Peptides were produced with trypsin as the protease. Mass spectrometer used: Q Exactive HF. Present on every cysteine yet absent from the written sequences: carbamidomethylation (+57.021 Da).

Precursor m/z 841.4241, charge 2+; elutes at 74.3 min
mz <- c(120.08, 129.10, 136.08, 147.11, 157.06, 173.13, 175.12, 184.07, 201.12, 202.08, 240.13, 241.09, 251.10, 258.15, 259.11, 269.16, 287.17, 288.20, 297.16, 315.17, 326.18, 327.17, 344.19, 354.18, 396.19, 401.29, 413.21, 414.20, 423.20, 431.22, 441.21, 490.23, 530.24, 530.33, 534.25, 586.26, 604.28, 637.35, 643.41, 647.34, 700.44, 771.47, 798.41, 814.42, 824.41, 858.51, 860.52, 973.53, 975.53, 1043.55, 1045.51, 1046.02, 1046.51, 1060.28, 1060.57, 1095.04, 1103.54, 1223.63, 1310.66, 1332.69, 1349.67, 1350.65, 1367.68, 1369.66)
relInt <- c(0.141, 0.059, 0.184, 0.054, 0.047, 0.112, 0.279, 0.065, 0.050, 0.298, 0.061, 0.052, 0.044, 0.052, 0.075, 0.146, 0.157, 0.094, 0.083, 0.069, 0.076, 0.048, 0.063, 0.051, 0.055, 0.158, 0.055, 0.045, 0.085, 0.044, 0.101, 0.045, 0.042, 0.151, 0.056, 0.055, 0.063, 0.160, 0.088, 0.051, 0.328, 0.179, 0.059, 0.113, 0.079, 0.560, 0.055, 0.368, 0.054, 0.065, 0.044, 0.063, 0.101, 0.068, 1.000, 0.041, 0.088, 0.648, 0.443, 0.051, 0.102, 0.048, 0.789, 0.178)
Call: GGSLGSYSDSAGIEIIR
Reliability: confident, 99%
Bond coverage: 14 of 16
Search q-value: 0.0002
Neutral mass: 1680.834 Da
Interpreted peaks: y_1 (175.12), y_2 (288.20), y_3 (401.29), y_4 (530.33), y_5 (643.41), y_6 (700.44), y_7 (771.47), y_8 (858.51), y_9 (973.53), y_10 (1060.57), y_11 (1223.63), y_12 (1310.66), y_13 (1367.68), b_3 (202.08), b_4 (315.17), y_13-H2O (1349.67), y_13-NH3 (1350.65), b_3-H2O (184.07), b_4-H2O (297.16), b_5-H2O (354.18), b_6-H2O (441.21), b_7-H2O (604.28), a_4 (287.17), internal SL-CO (173.13), internal SL (201.12), internal GSL-H2O (240.13), internal SY (251.10), internal GSL (258.15), imm. Y (136.08)